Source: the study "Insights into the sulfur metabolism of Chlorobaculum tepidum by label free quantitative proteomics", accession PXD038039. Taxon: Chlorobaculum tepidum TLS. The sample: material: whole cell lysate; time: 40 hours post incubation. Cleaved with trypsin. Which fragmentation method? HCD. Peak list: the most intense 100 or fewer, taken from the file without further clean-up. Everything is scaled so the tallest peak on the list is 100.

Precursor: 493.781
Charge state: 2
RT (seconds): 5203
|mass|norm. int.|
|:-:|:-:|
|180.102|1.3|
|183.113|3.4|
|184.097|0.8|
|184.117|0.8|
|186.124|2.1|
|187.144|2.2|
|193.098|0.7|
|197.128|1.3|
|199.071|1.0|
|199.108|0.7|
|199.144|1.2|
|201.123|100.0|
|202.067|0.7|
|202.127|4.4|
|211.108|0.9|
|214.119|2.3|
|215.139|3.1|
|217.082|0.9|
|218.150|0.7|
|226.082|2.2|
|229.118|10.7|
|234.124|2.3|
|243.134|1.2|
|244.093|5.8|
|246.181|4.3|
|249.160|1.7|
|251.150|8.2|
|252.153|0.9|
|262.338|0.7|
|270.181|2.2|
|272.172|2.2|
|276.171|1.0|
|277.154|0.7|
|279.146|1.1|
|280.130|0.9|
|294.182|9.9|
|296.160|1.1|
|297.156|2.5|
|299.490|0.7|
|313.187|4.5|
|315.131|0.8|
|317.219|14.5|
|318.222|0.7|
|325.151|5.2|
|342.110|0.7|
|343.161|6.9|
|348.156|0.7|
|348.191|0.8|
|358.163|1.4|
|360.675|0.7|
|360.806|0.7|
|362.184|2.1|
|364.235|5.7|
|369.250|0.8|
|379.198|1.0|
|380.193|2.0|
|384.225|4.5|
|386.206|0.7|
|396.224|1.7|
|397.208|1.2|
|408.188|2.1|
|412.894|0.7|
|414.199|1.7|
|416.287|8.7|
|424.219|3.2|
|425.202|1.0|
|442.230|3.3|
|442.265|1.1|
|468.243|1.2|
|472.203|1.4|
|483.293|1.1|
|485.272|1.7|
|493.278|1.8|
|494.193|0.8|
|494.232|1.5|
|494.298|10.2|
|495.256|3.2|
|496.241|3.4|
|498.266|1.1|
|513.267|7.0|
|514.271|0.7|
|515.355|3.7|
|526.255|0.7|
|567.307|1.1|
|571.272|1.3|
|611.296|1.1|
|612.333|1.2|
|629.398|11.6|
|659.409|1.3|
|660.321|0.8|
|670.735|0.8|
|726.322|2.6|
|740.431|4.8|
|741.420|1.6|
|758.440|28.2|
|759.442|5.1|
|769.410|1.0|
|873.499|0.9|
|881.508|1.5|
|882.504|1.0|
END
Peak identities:
246.181 → y2 +VK
317.219 → y3 +A
416.287 → y4 +V
515.355 → y5 +V
629.398 → y6 +N
758.440 → y7 +E
229.118 → b2 +DI
358.163 → b3 +E
472.203 → b4 +N
571.272 → b5 +V
740.431 → y7-H2O
741.420 → y7-NH3
211.108 → b2-H2O
201.123 → a2
186.124 → int(NV-CO)
199.144 → int(VV)
214.119 → int(NV)
215.139 → int(IE-CO)
226.082 → int(EN-H2O)
243.134 → int(IE)
244.093 → int(EN)
270.181 → int(VVA)
313.187 → int(NVV)
325.151 → int(ENV-H2O)
343.161 → int(ENV)
369.250 → int(VVAV)
384.225 → int(NVVA)
442.230 → int(ENVV)
202.127 → a2 13C
318.222 → y3 13C
759.442 → y7 13C
Top hit: DIENVVAVK
How sure: firm, 99%
Formula: C43H75N11O15
Calculated monoisotopic mass: 985.5444 Da
Order not shown by the fragments: D1-I2, V8-K9